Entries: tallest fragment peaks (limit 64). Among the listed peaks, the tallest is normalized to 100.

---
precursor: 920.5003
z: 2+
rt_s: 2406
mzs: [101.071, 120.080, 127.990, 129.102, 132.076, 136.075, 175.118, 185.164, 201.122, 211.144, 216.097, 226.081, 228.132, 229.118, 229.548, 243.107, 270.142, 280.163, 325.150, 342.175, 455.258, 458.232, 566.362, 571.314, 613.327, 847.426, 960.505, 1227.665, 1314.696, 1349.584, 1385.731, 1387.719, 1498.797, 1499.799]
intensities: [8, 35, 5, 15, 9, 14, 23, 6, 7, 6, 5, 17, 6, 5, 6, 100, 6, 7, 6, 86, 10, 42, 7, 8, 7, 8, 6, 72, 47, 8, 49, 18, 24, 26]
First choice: NQVIASPVALFEIPADR 0.99
PTMs: none
Calculated mass: 1838.9890 Da
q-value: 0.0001
Protein match: Maltose operon periplasmic protein, putative (VC_A1027, Q9KKS3)
Position in protein: 64-80
Organism: Vibrio cholerae
Peaks accounted for:
  101.07 imm. Q
  120.08 imm. F
  175.12 y1
  211.14 int(IP)
  226.08 b2-NH3
  228.13 int(QV)
  243.11 b2
  325.15 b3-NH3
  342.18 b3
  455.26 b4
  458.23 y4
  571.31 y5
  613.33 b6
  847.43 y7
  960.51 y8
  1227.67 y11
  1314.70 y12
  1385.73 y13

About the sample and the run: organism=Vibrio cholerae O1 biovar El Tor str. N16961. Recorded for this sample: material: cell lysate immunoprecipitate; genotype: wild type with SPA-tagged vcdP over-expression plasmid; treatment: anti-FLAG pull-down; medium: LB; time: mid-log phase. For digestion, trypsin was used. Instrument: Q Exactive Plus, HCD.